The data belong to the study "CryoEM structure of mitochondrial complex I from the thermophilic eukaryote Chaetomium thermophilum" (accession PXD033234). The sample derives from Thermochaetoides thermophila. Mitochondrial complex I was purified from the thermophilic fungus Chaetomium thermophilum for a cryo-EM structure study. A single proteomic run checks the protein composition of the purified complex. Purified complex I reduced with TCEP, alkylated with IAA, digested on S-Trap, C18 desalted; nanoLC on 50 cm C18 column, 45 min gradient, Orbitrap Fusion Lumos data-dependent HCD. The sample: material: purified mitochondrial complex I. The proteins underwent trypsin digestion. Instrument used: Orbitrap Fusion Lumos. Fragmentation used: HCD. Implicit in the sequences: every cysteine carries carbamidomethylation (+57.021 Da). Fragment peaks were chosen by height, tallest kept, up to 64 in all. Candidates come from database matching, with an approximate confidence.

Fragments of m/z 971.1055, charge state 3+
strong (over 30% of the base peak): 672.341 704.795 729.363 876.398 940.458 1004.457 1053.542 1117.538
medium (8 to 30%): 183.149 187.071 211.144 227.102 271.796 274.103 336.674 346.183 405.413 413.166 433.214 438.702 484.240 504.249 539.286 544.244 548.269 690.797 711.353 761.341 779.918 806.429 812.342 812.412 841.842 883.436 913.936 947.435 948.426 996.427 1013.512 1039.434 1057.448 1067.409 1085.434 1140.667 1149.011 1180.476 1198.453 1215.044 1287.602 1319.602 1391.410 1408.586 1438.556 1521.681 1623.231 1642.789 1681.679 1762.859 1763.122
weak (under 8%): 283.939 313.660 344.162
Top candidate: SGEPLMSDMHPSPEGEILGAM[+15.9949]GPAASGNR (very high)
Elemental formula: C119H191N35O44S3
Error: +0.0 ppm
Bonds covered: 15 of 28
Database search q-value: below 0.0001
Taxon: Chaetomium thermophilum
Interpreted peaks: y(3) +GNR (346.183); y(4) +S (433.214); y(5) +A (504.249); y(7) +PA (672.341); y(7)++ (336.674); y(8) +G (729.363); y(9) +M[+15.9949] (876.398); y(9)++ (438.702); y(10) +A (947.435); y(11) +G (1004.457); y(12) +L (1117.538); y(17) (1642.789); y(19)++ +PS (913.936); y(23)++ (1149.011); y(26)++ +PLM (1319.602); b(3) +SGE (274.103); b(5) +PL (484.240); b(10) (1085.434); b(16) (1681.679); y(8)-H2O (711.353); y(10)-CH4SO (883.436); y(11)-CH4SO (940.458); y(12)-CH4SO (1053.542); y(19)-CH4SO (1762.859); y(26)-CH4SO++ (1287.602); a(10) (1057.448); int. PL-CO (183.149); int. GE (187.071); int. PL (211.144); int. EP (227.102); int. PEGE (413.166); int. PLMSD (544.244)